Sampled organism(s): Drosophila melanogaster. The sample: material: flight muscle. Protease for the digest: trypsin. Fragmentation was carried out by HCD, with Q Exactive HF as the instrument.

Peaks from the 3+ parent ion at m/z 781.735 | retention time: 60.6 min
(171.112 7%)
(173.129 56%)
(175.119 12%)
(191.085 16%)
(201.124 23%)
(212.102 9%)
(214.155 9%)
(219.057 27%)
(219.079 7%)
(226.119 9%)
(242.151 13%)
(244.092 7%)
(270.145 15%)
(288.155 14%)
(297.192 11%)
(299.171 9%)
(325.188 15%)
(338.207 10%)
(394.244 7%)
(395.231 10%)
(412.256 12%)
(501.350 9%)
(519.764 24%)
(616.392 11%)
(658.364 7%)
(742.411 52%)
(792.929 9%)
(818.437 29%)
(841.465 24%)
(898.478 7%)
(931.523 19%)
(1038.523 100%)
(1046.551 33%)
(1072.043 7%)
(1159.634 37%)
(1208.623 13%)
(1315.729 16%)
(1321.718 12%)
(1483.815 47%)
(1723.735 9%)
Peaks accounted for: 173.129 a2, 742.411 y14++, 1483.815 y14, 1159.634 y10, 1046.551 y9, 818.437 y7, 841.465 y16++, 201.124 b2, 931.523 y8, 191.085 SM-CO internal, 1315.729 y12, 270.145 b3-H2O, 325.188 PAGV internal, 288.155 b3, 175.119 y1, 501.350 y4, 792.929 y15++, 226.119 PAG internal, 212.102 NP internal, 244.092 EN internal, 219.079 SM internal, 898.478 y17++, 658.364 y12++, 1072.043 y20++
Rank 1: TVSMENPTPAGVIDISDDVVKR (confident)
PTMs: none
Chemical formula: C99H167N27O36S
Theoretical neutral mass: 2342.1788 Da
Intensity explained: 63%
Cleavages seen: 13 of 21
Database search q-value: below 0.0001
Protein: D.melanogaster coding region cloned by GAL4 enhancer trap line (Chchd3, Q24269)
Position in protein: 13-34
Measured neutral mass: 2342.183 Da
Residues whose order the peaks leave open: T1-V2, M4-E5, P9-A10, G11-V12, S16-D18, V19-K21
Likely interfering peptide: QLLGLPPLDESQPR/2 at m/z 781.93, with 242.151 b2, 412.256 b4, 1038.523 y9, 1208.623 y11, 1321.718 y12